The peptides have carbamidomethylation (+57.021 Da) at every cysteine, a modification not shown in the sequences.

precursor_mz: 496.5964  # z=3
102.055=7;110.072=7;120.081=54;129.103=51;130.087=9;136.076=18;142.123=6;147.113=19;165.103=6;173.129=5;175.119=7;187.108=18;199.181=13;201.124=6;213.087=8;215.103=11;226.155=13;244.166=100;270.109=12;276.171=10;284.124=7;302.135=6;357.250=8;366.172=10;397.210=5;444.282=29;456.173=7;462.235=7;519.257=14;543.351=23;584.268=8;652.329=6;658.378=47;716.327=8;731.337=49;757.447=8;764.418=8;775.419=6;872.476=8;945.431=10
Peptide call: FKGEGPDVDVSLPK (0.99)
Modifications: none | Chemical formula: C67H106N16O22 | Calculated monoisotopic mass: 1486.7668 Da | Mass error: +0.4 ppm | Explained intensity: 84% | Protein match: Neuroblast differentiation-associated protein AHNAK (AHNAK, Q09666) | Residues: 4793-4806 | Protein's organism: Homo sapiens | Observed mass: 1486.767 Da
Peak annotations:
* 147.113 = y1
* 244.166 = y2
* 357.250 = y3
* 444.282 = y4
* 543.351 = y5
* 658.378 = y6
* 757.447 = y7
* 872.476 = y8
* 276.171 = b2
* 462.235 = b4
* 519.257 = b5
* 731.337 = b7
* 366.172 = b7^2
* 945.431 = b9
* 129.103 = y1-H2O
* 130.087 = y1-NH3
* 226.155 = y2-H2O
* 173.129 = int. SL-CO
* 187.108 = int. VS
* 201.124 = int. SL
* 213.087 = int. PD
* 215.103 = int. DV
* 270.109 = int. GPD
* 284.124 = int. EGP
* 302.135 = int. DVS
* 102.055 = imm E
* 120.081 = imm F

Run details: Source organism: Homo sapiens. Sample details: material: saliva; clinical group: healthy; fraction: 1. The spectra were recorded with HCD fragmentation.